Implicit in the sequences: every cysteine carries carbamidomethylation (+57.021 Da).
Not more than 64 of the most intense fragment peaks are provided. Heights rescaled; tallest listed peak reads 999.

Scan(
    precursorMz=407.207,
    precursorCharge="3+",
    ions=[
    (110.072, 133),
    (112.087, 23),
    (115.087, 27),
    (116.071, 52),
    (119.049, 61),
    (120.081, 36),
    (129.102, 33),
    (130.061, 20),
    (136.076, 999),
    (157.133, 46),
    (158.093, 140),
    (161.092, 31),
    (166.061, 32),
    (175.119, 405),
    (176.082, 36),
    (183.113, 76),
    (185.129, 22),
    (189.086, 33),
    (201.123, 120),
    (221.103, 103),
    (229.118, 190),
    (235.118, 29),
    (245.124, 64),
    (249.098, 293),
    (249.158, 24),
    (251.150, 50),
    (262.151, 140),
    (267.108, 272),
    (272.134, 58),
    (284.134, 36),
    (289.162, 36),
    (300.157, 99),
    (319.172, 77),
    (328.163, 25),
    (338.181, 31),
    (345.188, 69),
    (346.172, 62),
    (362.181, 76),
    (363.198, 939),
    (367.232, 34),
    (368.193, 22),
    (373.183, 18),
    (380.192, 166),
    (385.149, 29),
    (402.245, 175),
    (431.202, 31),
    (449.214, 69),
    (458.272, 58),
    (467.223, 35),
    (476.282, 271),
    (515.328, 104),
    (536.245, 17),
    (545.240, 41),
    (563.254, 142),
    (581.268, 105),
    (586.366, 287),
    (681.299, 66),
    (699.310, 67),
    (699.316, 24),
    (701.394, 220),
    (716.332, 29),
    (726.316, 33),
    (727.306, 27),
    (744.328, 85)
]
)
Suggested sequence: EHLSNYLTSR - 99%
Chemical formula: C52H82N16O18
Calculated monoisotopic mass: 1218.5993 Da
Explained intensity: 70%
Cleavages seen: 8 of 9
Neutral mass: 1218.599 Da
Residues the ladder does not order: E1-H2
Peaks accounted for: 136.076 [imm. Y] | 363.198 [y3] | 175.119 [y1] | 249.098 [b2-H2O] | 267.108 [b2] | 476.282 [y4] | 380.192 [b3] | 563.254 [b5-H2O] | 262.151 [y2] | 158.093 [y1-NH3] | 110.072 [imm. H] | 201.123 [internal LS] | 581.268 [b5] | 744.328 [b6] | 362.181 [b3-H2O] | 183.113 [internal LS-H2O] | 449.214 [b4-H2O] | 345.188 [y3-H2O] | 245.124 [y2-NH3] | 346.172 [y3-NH3] | 458.272 [y4-H2O] | 251.150 [internal HL] | 467.223 [b4] | 189.086 [internal TS] | 726.316 [b6-H2O] | 338.181 [internal HLS] | 161.092 [internal TS-CO] | 716.332 [a6] | 727.306 [b6-NH3] | 112.087 [imm. R-NH3] | 368.193 [y6-H2O++]

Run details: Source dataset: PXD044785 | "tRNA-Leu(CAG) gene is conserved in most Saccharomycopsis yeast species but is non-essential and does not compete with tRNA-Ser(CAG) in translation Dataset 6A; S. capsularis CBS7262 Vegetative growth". Taxon: Saccharomycopsis capsularis. Cells scraped from YPD agar; Preomics iST lysis, LysC/trypsin digestion, optional iST column fractionation; C18 nanoLC (60 min for fractions, 180 min for whole lysate) on Q Exactive, DDA top-12 HCD. The sample: strain: CBS7262; material: cells; time: vegetative growth, 3 days; medium: YPD agar. Enzyme: trypsin. Tandem mass spectra were obtained on Q Exactive. Fragment peaks have been charge-reduced to 1+ wherever their charge could be determined.